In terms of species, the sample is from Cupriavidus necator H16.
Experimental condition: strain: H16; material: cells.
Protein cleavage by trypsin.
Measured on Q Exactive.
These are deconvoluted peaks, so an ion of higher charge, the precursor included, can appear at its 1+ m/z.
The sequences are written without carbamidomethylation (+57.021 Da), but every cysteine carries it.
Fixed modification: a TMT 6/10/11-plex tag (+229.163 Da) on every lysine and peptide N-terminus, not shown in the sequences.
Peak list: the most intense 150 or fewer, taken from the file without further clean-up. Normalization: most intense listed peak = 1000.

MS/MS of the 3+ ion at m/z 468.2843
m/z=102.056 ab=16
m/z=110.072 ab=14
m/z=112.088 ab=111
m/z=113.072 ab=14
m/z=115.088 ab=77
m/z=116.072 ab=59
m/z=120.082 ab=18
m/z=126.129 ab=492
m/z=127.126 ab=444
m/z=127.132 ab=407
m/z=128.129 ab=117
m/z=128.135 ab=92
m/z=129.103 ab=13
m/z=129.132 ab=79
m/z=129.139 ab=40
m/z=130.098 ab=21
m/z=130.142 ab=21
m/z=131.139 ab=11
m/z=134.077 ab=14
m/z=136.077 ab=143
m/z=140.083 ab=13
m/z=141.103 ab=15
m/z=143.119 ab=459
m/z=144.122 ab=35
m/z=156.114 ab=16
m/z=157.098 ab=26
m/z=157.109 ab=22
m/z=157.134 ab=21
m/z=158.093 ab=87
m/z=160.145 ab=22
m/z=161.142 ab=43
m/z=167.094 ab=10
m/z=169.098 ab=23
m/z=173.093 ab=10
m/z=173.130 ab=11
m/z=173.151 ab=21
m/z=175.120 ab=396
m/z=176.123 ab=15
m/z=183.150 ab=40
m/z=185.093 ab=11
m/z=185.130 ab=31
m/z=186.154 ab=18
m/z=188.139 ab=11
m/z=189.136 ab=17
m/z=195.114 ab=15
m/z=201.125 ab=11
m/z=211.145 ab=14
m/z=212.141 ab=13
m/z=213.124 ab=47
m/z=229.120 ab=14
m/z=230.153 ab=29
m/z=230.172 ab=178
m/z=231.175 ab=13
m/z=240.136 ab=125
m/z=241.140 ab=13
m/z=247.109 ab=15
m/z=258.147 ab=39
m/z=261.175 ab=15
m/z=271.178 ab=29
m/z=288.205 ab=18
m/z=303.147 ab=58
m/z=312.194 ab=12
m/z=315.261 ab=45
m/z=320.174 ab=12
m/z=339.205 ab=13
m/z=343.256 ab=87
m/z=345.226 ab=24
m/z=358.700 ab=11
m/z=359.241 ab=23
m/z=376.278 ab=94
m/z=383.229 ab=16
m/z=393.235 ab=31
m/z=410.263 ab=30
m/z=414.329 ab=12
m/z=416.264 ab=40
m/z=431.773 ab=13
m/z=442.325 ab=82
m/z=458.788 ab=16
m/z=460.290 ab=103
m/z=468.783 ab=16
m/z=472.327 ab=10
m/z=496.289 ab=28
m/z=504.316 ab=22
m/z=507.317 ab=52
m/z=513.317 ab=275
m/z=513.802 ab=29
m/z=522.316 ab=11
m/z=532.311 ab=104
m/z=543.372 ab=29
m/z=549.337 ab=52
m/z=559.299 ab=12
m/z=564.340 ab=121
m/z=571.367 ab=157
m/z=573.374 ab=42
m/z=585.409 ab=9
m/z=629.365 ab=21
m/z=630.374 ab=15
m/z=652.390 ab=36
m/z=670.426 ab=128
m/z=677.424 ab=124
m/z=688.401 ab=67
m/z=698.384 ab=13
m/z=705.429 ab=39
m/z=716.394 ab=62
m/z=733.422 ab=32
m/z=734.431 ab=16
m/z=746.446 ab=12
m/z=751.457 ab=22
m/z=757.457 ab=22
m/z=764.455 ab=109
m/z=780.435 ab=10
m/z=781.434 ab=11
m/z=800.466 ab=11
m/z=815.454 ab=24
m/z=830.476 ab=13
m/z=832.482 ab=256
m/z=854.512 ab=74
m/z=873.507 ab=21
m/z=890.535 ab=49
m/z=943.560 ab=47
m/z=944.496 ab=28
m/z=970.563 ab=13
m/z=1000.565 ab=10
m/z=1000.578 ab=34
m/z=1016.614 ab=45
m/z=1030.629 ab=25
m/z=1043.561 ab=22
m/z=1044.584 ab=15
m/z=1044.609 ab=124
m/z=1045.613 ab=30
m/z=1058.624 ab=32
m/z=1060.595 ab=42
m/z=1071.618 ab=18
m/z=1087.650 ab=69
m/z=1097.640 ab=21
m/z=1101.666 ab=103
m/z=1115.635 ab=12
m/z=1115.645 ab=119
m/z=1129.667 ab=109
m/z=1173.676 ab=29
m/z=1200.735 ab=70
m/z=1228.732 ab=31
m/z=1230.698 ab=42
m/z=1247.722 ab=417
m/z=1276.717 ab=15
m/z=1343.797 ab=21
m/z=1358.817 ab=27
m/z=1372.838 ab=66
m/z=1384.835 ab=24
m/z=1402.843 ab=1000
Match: YRPSPITAIR, 0.99
PTMs: only the fixed ones
Formula: C61[13C]4H108N17[15N]O16
Theoretical neutral mass: 1401.8295 Da
Precursor mass error: +1.1 ppm
Protein match: 3-hydroxyacyl-CoA dehydrogenase (paaH2, Q0KCM8)
Species: Cupriavidus necator
Precursor neutral mass: 1401.831 Da
Fragment annotation: 112.088: imm R-NH3 | 126.129: reporter ion | 127.126: reporter ion | 127.132: reporter ion | 128.129: reporter ion | 128.135: reporter ion | 129.132: reporter ion | 129.139: reporter ion | 130.142: reporter ion | 131.139: reporter ion | 136.077: imm Y | 157.109: y1-H2O | 158.093: y1-NH3 | 175.120: y1 | 176.123: y1 M+1 | 230.172: intact tag | 231.175: intact tag M+1 | 271.178: y2-NH3 | 288.205: y2 | 312.194: int(PIT) | 358.700: b4-NH3++ | 359.241: y3 | 383.229: int(PITA) | 393.235: b1 | 460.290: y4 | 513.802: b7-H2O++ | 532.311: b2-NH3 | 549.337: b2 | 573.374: y5 | 629.365: b3-NH3 | 630.374: b3-NH3 M+1 | 670.426: y6 | 705.429: a4 | 716.394: b4-NH3 | 733.422: b4 | 734.431: b4 M+1 | 757.457: y7 | 830.476: b5 | 854.512: y8 | 943.560: b6 | 1016.614: a7 | 1044.609: b7 | 1045.613: b7 M+1 | 1087.650: a8 | 1097.640: b8-H2O | 1115.645: b8 | 1200.735: a9 | 1228.732: b9 | 1402.843: prec